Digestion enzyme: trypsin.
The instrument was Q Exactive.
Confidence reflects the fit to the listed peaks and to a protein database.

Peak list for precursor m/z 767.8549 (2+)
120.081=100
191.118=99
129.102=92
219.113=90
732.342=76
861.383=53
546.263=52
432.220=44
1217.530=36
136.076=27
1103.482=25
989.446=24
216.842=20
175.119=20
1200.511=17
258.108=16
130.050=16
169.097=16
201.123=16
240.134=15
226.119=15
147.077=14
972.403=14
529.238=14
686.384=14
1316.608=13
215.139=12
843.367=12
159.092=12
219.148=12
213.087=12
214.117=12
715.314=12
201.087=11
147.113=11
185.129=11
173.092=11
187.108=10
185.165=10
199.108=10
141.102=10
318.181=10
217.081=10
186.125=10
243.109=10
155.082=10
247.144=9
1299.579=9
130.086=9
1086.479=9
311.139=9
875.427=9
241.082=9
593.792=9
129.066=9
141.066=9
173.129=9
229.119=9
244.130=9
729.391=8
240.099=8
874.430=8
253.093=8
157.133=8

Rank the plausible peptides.
AFVNNQEWNGRAE
Match confidence: firm

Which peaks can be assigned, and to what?
732.34: y(6), 861.38: y(7), 1217.53: y(10), 219.11: b(2), 318.18: b(3), 432.22: b(4), 546.26: b(5), 989.45: b(8), 1103.48: b(9), 1316.61: b(11), 130.05: y(1)-18, 201.09: y(2)-18, 715.31: y(6)-17, 843.37: y(7)-18, 1200.51: y(10)-17, 529.24: b(5)-17, 1299.58: b(11)-17, 191.12: a(2), 186.13: internal VN-28, 214.12: internal VN, 219.15: internal FV-28, 240.10: internal QE-18, 243.11: internal NQ, 247.14: internal FV, 258.11: internal QE, 120.08: imm. F, 159.09: imm. W

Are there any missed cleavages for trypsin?
The chain stayed uncut after R11, which makes 1.

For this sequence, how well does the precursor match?
A theoretical m/z of 767.8553 puts the error at -0.5 ppm.